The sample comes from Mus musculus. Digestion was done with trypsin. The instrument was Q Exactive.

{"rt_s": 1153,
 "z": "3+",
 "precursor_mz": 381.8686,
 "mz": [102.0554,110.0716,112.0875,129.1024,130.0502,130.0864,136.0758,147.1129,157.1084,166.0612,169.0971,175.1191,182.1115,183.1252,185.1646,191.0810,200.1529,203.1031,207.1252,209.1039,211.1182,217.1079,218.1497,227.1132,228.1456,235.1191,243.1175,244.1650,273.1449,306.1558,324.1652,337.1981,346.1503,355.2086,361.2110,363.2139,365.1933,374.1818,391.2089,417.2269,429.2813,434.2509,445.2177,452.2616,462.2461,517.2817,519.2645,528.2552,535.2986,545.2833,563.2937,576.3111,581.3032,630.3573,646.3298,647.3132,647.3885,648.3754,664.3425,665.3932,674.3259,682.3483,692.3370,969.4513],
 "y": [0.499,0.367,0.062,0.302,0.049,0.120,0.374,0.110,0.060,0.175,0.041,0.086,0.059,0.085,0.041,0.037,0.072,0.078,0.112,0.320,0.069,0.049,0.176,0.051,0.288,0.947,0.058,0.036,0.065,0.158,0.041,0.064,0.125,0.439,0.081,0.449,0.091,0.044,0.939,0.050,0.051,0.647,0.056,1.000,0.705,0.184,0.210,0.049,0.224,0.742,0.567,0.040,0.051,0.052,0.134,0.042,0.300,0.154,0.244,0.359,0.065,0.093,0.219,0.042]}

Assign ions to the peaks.
y4: 452.2616
internal PH: 235.1191
b3: 391.2089
b5-H2O: 545.2833
b4: 462.2461
y4-H2O: 434.2509
b5: 563.2937
E immonium: 102.0554
a3: 363.2139
y3: 355.2086
Y immonium: 136.0758
H immonium: 110.0716
internal HA: 209.1039
y1-H2O: 129.1024
b2: 228.1456
y6-H2O: 664.3425
a5: 535.2986
b6: 692.3370
y2: 218.1497
y8^3: 306.1558
y1-NH3: 130.0864
internal PH-CO: 207.1252
y1: 147.1129
y6: 682.3483
a2: 200.1529
b2-NH3: 211.1182
b5-H2O^2: 273.1449
b6-H2O: 674.3259
y3-H2O: 337.1981
R-NH3 immonium: 112.0875
b4-NH3: 445.2177
y5: 581.3032
b3-NH3: 374.1818

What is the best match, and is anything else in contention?
RAYATEPHAK
ID confidence: confident, 99%